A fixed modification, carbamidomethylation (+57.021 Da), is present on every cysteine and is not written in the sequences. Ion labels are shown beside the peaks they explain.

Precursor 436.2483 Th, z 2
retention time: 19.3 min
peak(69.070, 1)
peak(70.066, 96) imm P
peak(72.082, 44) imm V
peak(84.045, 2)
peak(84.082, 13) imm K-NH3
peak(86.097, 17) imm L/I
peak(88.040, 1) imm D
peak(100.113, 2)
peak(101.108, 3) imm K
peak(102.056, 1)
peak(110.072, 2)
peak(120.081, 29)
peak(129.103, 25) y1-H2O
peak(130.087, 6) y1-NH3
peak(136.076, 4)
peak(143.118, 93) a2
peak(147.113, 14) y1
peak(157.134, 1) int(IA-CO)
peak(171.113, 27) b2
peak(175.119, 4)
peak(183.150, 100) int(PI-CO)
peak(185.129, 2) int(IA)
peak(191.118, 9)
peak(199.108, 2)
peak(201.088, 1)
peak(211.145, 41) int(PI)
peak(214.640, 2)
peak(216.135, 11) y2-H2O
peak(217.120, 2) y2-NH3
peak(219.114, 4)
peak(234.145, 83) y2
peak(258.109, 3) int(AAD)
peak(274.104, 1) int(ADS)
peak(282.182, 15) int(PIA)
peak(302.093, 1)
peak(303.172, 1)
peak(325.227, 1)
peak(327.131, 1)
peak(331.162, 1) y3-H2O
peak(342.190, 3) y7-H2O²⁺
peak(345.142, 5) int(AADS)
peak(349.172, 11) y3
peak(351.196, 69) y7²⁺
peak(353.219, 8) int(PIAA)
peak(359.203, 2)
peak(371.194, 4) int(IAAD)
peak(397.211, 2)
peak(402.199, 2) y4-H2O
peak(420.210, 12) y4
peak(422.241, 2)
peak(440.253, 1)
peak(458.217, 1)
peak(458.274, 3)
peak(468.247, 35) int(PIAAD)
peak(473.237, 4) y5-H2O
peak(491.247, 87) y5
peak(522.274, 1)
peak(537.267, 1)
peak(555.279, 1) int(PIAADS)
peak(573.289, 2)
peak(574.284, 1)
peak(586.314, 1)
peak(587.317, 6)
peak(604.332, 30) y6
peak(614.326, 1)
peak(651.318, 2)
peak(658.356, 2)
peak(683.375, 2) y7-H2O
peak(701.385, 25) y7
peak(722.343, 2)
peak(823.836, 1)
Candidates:
- AVPIAADSK (very high, 99%)
Modified residues: none | Elemental formula: C38H66N10O13 | Explained intensity: 90% | Bonds covered: 7 of 8 | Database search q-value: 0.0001 | Source protein: IST1 (FUG_LOCUS89359, A0A2H3HAJ7) | Precursor neutral mass: 870.482 Da | Order taken from the database: A1-V2

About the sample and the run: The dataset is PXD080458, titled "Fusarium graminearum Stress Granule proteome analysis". This one is from Fusarium graminearum. Sample conditions: extract: stress granule-enriched fraction. Protein digestion was performed with trypsin. The instrument used was Q Exactive.